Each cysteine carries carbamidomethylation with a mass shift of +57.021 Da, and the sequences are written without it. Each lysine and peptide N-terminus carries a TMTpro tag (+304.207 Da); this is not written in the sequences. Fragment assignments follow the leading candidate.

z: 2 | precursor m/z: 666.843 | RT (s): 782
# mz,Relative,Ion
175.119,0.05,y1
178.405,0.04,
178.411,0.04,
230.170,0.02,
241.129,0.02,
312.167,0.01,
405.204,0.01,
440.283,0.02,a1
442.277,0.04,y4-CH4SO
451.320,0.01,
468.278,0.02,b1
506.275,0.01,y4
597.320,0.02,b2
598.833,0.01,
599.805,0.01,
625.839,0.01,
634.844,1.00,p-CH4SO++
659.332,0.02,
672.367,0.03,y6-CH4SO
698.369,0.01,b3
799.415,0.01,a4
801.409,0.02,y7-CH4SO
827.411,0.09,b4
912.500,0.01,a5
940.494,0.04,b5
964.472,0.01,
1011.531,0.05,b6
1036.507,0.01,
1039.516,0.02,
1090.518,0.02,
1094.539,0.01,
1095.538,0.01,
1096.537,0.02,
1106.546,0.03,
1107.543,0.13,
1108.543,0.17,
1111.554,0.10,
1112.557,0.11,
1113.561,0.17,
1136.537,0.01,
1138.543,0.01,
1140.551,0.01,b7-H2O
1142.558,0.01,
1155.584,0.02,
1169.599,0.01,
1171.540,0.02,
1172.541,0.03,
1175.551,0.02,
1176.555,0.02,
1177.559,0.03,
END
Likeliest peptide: YETELAM(ox)R
Certainty: probable, 90%
Next best: none close
Mods: oxidation on M7 | Molecular formula: C51[13C]7H94N12[15N]2O19S | Matched intensity: 54% | Bond coverage: 7 of 7 | Protein's organism: Homo sapiens | Precursor neutral mass: 1331.671 Da | Residues whose order the peaks leave open: none

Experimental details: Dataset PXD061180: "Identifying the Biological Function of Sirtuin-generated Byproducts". The biological material was derived from Homo sapiens. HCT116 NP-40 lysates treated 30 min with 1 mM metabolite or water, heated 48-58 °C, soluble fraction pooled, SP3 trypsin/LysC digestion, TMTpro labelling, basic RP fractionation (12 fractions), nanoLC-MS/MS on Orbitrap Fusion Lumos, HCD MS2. Proteins were cut into peptides with trypsin. Instrument: Orbitrap Fusion Lumos, HCD.